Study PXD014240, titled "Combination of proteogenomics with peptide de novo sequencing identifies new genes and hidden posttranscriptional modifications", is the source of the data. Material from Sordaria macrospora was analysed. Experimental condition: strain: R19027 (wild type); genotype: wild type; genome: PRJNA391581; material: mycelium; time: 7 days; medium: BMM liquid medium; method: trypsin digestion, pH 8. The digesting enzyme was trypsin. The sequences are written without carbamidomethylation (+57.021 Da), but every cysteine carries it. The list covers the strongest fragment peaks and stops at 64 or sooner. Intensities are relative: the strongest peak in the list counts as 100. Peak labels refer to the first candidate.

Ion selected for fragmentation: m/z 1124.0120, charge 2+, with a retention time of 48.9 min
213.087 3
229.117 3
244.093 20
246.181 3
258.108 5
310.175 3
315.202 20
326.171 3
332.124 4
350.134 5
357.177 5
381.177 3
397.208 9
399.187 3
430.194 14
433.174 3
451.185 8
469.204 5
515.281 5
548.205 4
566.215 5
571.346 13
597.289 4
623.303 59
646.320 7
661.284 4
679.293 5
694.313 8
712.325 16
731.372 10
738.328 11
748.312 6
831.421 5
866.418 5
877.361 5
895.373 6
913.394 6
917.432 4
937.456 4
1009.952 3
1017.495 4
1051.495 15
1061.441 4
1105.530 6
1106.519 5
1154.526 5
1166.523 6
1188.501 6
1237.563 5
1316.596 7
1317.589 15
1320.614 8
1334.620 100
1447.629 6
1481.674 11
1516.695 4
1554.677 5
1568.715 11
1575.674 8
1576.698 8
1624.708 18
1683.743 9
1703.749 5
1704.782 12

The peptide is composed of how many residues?
The peptide has 20 residues.

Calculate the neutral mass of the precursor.
Take the m/z, subtract 1.00728, multiply what remains by 2, and you get 2246.009 Da.

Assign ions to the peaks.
{"213.087": "internal DP", "229.117": "b2", "310.175": "y2", "332.124": "internal SFD-H2O", "350.134": "internal SFD", "397.208": "y3", "399.187": "b4-H2O", "469.204": "internal PADNA", "623.303": "y5", "661.284": "b6-H2O", "679.293": "b6", "738.328": "y6", "748.312": "b7-H2O", "866.418": "y7", "895.373": "b8-H2O", "913.394": "b8", "937.456": "y8", "1009.952": "y18++", "1051.495": "y9", "1166.523": "y10", "1237.563": "y11", "1316.596": "y12-H2O", "1317.589": "y12-NH3", "1334.620": "y12", "1481.674": "y13", "1568.715": "y14", "1624.708": "b15", "1683.743": "y15", "1703.749": "b16-H2O"}

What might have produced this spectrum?
1. LDTSFDSFPADNAKDPESYK, probability 99%

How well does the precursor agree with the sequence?
The deviation from the calculated m/z of 1124.0080 is +3.5 ppm.